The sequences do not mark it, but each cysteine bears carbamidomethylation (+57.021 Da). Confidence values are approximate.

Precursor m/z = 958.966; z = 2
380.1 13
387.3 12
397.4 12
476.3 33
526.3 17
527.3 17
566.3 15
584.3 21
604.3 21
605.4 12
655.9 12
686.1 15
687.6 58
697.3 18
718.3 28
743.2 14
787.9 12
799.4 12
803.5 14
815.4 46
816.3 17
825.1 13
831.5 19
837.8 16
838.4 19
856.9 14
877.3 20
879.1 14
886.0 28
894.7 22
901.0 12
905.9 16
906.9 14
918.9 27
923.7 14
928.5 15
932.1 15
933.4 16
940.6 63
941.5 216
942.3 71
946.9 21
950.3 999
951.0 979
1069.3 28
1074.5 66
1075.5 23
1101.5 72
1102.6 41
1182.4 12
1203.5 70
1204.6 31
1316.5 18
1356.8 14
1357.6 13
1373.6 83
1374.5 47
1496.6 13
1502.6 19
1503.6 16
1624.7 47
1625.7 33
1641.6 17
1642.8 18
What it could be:
* QNTAEGIENEINKAEEK [firm]
Formula: C78H129N23O33
Backbone bonds with an ion: 6 of 16
Order taken from the database: Q1-E5, G6-I7, N9-I11, A14-K17
Ions assigned: 950.3 = precursor-18^2 | 1373.6 = y12 | 1203.5 = y10 | 1074.5 = y9 | 1624.7 = b15-17 | 1374.5 = y12 isotope | 815.4 = a8 | 1625.7 = b15-17 isotope | 476.3 = y4 | 1204.6 = y10 isotope | 718.3 = y6 | 1069.3 = b10-17 | 1075.5 = y9 isotope | 584.3 = b6-17 | 604.3 = y5

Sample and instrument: Organism: Eubacterium limosum. Sample details: strain: ATCC 8486; genome: CP019962.1; material: cells; treatment: gamma-butyrobetaine as growth substrate; dose: 50 mM; medium: defined anaerobic low salt medium. The peptides come from proteins digested with trypsin. Instrument for these spectra: Orbitrap Fusion. Fragment tolerance: 0.5 m/z.